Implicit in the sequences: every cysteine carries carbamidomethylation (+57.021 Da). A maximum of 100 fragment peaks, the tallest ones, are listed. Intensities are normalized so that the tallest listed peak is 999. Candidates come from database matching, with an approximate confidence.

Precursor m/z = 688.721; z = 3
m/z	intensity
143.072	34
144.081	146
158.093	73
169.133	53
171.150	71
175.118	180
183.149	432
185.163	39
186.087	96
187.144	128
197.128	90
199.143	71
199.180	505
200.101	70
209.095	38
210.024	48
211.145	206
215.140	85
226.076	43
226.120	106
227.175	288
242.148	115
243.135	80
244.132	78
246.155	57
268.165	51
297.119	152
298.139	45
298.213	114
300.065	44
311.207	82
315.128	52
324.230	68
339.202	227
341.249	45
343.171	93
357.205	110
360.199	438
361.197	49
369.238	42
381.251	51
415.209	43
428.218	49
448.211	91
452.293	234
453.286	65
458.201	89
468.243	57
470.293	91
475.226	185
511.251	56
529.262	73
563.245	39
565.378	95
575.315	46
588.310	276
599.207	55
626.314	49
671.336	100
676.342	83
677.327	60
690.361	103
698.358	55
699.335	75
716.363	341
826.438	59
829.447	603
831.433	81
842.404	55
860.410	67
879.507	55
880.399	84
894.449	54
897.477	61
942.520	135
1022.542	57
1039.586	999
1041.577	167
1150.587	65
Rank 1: IIAATIENAQPILQIDNAR
Match confidence: 99%
Modifications: none
Intensity explained: 70%
Order taken from the database: A4-T5, I6-Q10
Interpreted peaks: [(1039.586, "y9"), (829.447, "y7"), (199.180, "a2"), (360.199, "y3"), (183.149, "int PI-28"), (716.363, "y6"), (227.175, "b2"), (588.310, "y5"), (452.293, "b5-18"), (339.202, "int QPI"), (211.145, "int PI"), (475.226, "y4"), (175.118, "y1"), (297.119, "int ENA-18"), (942.520, "y8"), (187.144, "int TI-28"), (242.148, "int LQ"), (298.213, "b3"), (226.120, "int QP"), (186.087, "int NA"), (565.378, "b6-18"), (343.171, "y3-17"), (470.293, "b5"), (197.128, "int TI-18"), (458.201, "y4-17"), (215.140, "int TI"), (243.135, "int IE"), (699.335, "y6-17"), (158.093, "y1-17"), (200.101, "int AQ"), (246.155, "y2"), (879.507, "b9-18"), (698.358, "y6-18"), (315.128, "int ENA"), (575.315, "y10-18^2")]

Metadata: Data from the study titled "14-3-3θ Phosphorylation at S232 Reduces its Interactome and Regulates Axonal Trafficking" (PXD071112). Taxon: Mus musculus. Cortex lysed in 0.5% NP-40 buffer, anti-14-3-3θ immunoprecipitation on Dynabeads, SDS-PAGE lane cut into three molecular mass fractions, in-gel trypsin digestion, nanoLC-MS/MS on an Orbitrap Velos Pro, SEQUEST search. Sample details: material: cerebral cortex; genotype: Cre control; sex: male; time: 3 months of age; extract: anti-14-3-3θ immunoprecipitation. Digest: trypsin. The spectra come from LTQ Orbitrap Velos, and fragmentation was by HCD.